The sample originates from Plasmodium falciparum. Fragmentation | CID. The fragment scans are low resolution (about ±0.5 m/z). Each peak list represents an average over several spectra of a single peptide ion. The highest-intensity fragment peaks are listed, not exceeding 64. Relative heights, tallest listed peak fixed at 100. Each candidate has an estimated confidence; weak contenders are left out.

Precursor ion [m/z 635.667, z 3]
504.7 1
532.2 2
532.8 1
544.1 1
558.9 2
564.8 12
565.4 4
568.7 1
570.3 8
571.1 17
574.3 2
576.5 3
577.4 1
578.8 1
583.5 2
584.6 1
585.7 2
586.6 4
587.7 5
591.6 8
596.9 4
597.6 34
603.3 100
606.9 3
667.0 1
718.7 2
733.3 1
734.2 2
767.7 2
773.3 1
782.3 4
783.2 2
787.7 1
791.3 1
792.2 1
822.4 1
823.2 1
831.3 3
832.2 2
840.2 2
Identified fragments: y14-98(3+) = 564.8 | y9(2+) = 571.1 | y14(3+) = 597.6 | prec-98(3+) = 603.3
Candidates, best first:
1. DKKS(ph)LILEKKS(ph)QISK, 0.55
2. DKKS(ph)LILEKKSQIS(ph)K, 0.40
3. DKKSLILEKKS(ph)QIS(ph)K, 0.05
Same sequence; the site is what is uncertain.